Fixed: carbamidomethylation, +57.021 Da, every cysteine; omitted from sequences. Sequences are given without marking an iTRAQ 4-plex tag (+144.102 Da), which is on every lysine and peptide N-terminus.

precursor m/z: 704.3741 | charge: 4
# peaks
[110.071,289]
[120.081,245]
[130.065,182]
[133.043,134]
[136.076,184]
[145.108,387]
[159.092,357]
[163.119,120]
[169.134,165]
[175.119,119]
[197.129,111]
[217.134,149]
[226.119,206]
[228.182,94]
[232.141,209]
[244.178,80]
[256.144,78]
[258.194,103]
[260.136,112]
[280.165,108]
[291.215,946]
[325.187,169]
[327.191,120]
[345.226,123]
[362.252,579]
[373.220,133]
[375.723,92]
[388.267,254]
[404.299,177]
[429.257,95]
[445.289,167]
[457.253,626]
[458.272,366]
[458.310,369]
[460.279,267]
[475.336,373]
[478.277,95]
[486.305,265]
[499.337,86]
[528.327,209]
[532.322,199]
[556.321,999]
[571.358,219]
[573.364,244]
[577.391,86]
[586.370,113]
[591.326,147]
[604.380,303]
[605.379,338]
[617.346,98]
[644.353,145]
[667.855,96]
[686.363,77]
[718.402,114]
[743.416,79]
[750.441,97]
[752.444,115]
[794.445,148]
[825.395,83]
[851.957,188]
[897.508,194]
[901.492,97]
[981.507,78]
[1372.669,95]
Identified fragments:
- 291.215: y1 +K
- 362.252: y2 +A
- 475.336: y3 +L
- 604.380: y4 +E
- 794.445: y12^2+
- 851.957: y13^2+ +D
- 901.492: y14^2+ +V
- 981.507: y15^2+ +C
- 232.141: b1 +S
- 457.253: b3 +PQ
- 556.321: b4 +V
- 752.444: b6 +PV
- 345.226: y2-NH3
- 458.310: y3-NH3
- 586.370: y4-H2O
- 429.257: a3
- 528.327: a4
- 169.134: VP-CO internal
- 197.129: VP internal
- 226.119: PQ internal
- 325.187: PQV internal
- 120.081: immonium F
- 133.043: immonium C(cam)
- 159.092: immonium W
- 145.108: cleaved tag
Peptide candidates:
1. SPQVPVTCVDVFRPSNPWELAK [confident]
Formula: C122[13C]6H200N32[15N]2O35S | Share of listed intensity explained: 55% | Protein match: 85/88 kDa calcium-independent phospholipase A2 (Pla2g6, P97819) | Protein's organism: Mus musculus

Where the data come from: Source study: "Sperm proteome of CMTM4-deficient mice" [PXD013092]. The sample under study is from Mus musculus. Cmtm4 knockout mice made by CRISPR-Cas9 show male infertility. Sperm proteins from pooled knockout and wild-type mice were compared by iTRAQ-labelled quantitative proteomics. Recorded for this sample: material: sperm; itraq mix: Cmtm4 knockout and wild type. Protein cleavage by trypsin. Recorded on Q Exactive.